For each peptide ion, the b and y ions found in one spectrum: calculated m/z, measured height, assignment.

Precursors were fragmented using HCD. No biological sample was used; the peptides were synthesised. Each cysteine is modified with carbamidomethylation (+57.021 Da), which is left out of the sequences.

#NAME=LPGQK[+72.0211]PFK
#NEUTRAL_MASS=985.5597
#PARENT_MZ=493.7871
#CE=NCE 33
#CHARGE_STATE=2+
# mass/charge|Relative intensity|annotation
437.245|100|y7^2
776.430|38|y6
873.483|24|y7
147.113|21|y1
391.234|21|y3
591.350|8|y4
719.409|5|y5
211.144|4|b2
294.181|3|y2
596.340|2|b5
396.224|1|b4
840.461|1|b7
268.166|1|b3
END

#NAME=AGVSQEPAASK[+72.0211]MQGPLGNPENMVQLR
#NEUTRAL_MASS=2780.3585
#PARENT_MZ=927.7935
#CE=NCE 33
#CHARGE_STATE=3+
# mass/charge|Relative intensity|annotation
228.134|100|b3
175.119|48|y1
756.362|45|b15^2
443.225|34|b5
572.267|33|b6
579.290|27|y10^2
288.203|23|y2
315.166|15|b4
898.427|15|b10
898.436|15|b18^2
946.962|11|b19^2
416.262|11|y3
129.066|6|b2
END

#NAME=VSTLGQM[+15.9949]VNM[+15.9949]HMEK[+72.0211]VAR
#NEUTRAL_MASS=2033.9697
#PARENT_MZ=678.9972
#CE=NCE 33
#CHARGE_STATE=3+
# mass/charge|Relative intensity|annotation
817.876|100|y13^2
175.119|80|y1
942.483|64|y7
805.424|51|y6
674.383|50|y5
725.336|33|y11^2
545.341|31|y4
246.156|30|y2
1203.561|29|y9
187.108|22|b2
651.818|21|y10^2
288.155|19|b3
345.224|19|y3
602.284|16|y9^2
924.942|15|y15^2
545.263|15|y8^2
874.418|15|y14^2
1302.629|14|y10
946.466|10|b9
1089.518|10|y8
END

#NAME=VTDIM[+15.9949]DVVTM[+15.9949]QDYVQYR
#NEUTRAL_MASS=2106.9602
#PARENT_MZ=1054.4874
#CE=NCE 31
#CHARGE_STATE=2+
# mass/charge|Relative intensity|annotation
1318.610|100|y10
316.150|76|b3
1219.541|76|y9
728.373|60|y5
971.458|48|y7
466.241|46|y3
691.297|43|b6
565.309|39|y4
843.400|39|y6
338.182|37|y2
1118.494|31|y8
201.123|30|b2
175.119|19|y1
1532.705|17|y12
1417.678|16|y11
790.365|14|b7
429.234|12|b4
END

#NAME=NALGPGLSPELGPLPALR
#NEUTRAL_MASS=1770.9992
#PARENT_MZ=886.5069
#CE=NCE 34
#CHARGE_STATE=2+
# mass/charge|Relative intensity|annotation
1062.631|100|y10
1149.663|68|y11
1473.842|36|y15
1416.821|31|y14
723.451|29|y7
186.087|23|b2
456.293|19|y4
299.171|18|b3
836.535|18|y8
1262.747|11|y12
666.430|11|y6
708.914|10|y14^2
1319.768|9|y13
175.119|8|y1
356.193|6|b4
965.578|5|y9
531.819|3|y10^2
737.425|3|y15^2
623.351|3|b7
1586.927|3|y16
288.203|2|y2
710.383|2|b8
575.335|2|y11^2
510.267|2|b6
453.246|2|b5
359.240|1|y3
569.377|1|y5
1484.811|1|b16
END

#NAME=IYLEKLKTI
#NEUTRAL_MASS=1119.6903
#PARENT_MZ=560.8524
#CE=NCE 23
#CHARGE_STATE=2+
# mass/charge|Relative intensity|annotation
844.550|100|y7
277.155|61|b2
504.310|54|y8^2
495.305|45|b8^2
233.150|33|y2
731.466|30|y6
888.555|30|b7
422.779|29|y7^2
1007.614|21|y8
760.460|16|b6
390.239|13|b3
602.424|11|y5
361.245|8|y3
474.329|7|y4
519.281|6|b4
132.102|5|y1
444.781|5|b7^2
647.376|5|b5
989.603|5|b8
END

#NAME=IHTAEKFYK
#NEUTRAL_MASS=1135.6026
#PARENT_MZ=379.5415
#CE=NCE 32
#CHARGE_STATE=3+
# mass/charge|Relative intensity|annotation
251.150|100|b2
147.113|99|y1
310.176|90|y2
457.245|73|y3
714.382|27|y5
585.340|25|y4
352.198|23|b3
512.267|22|y8^2
785.419|22|y6
886.467|15|y7
443.737|13|y7^2
423.235|9|b4
229.126|6|y3^2
393.213|6|y6^2
552.278|6|b5
293.173|4|y4^2
212.121|2|b4^2
495.756|2|b8^2
END

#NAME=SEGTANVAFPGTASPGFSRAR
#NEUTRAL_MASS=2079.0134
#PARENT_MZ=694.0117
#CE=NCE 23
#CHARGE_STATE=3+
# mass/charge|Relative intensity|annotation
711.368|100|y14^2
817.924|39|y16^2
602.315|32|y12^2
675.849|30|y13^2
853.442|28|y17^2
932.477|28|y19^2
760.902|24|y15^2
217.082|13|b2
659.299|9|b7
375.151|6|b4
903.966|5|y18^2
274.103|4|b3
446.188|4|b5
560.231|2|b6
730.337|2|b8
END

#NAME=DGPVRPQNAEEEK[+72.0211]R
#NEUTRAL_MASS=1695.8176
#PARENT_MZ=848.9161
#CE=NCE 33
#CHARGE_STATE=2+
# mass/charge|Relative intensity|annotation
791.403|100|y13^2
1172.554|12|y9
375.235|10|y2
1322.597|7|b12
175.119|6|y1
1193.555|3|b11
504.278|3|y3
525.278|3|b5
1064.512|3|b10
633.320|2|y4
1522.713|2|b13
270.108|1|b3
833.400|1|y6
947.443|1|y7
762.892|1|y12^2
762.363|1|y5
369.177|1|b4
586.781|1|y9^2
664.831|1|y10^2
750.389|1|b7
935.469|1|b9
864.432|1|b8
1075.501|1|y8
532.760|1|b10^2
END

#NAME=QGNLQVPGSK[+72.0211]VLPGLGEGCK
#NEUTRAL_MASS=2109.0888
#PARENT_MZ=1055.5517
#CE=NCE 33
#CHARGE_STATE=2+
# mass/charge|Relative intensity|annotation
1447.790|100|b14
1390.769|56|b13
1569.830|48|y15
413.214|11|b4
186.087|11|b2
1617.896|7|b16
1560.874|7|b15
1293.716|6|b12
1803.960|5|b18
147.113|4|y1
809.452|4|b16^2
785.419|3|y15^2
695.888|3|b13^2
END

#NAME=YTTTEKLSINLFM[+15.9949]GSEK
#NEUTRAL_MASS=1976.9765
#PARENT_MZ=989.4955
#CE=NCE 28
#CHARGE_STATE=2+
# mass/charge|Relative intensity|annotation
1141.556|100|y10
837.435|75|b7
941.440|75|y8
1254.640|75|y11
420.209|50|y4
714.313|50|y6
857.440|50|y15^2
924.467|50|b8
1054.524|25|y9
1382.735|25|y12
END

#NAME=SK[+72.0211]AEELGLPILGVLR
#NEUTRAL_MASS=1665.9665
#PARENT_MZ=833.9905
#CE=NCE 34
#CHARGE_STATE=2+
# mass/charge|Relative intensity|annotation
767.514|100|y7
937.619|85|y9
288.155|73|b2
359.193|50|b3
175.119|25|y1
1050.703|24|y10
1179.746|19|y11
1379.826|18|y13
444.293|14|y4
880.598|14|y8
1308.789|14|y12
488.235|13|b4
288.203|10|y2
557.377|8|y5
617.278|7|b5
787.383|4|b7
670.461|3|y6
730.362|2|b6
387.271|2|y3
384.261|1|y7^2
END

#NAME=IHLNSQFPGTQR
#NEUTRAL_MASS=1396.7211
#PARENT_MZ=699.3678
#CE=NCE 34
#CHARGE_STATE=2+
# mass/charge|Relative intensity|annotation
1147.585|100|y10
251.150|89|b2
1034.501|71|y9
558.299|30|y5
642.826|27|y11^2
364.234|27|b3
920.458|23|y8
705.368|13|y6
175.119|9|y1
833.426|8|y7
478.277|4|b4
347.188|4|b6^2
840.436|3|b7
461.247|3|y4
693.368|2|b6
565.309|2|b5
303.178|2|y2
1284.644|1|y11
END

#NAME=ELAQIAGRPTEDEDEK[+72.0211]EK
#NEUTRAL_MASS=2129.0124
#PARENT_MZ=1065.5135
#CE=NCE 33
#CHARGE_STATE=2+
# mass/charge|Relative intensity|annotation
1525.713|100|b14
1654.755|86|b15
476.271|78|y3
1281.643|64|b12
605.314|57|y4
839.473|56|b8
276.155|48|y2
1291.554|44|y10
147.113|38|y1
442.230|31|b4
1854.872|29|b16
1504.676|29|y12
964.411|27|y7
243.134|26|b2
1575.713|25|y13
1983.914|24|b17
908.932|23|y15^2
1166.616|22|b11
849.384|22|y6
944.450|20|y16^2
720.341|19|y5
END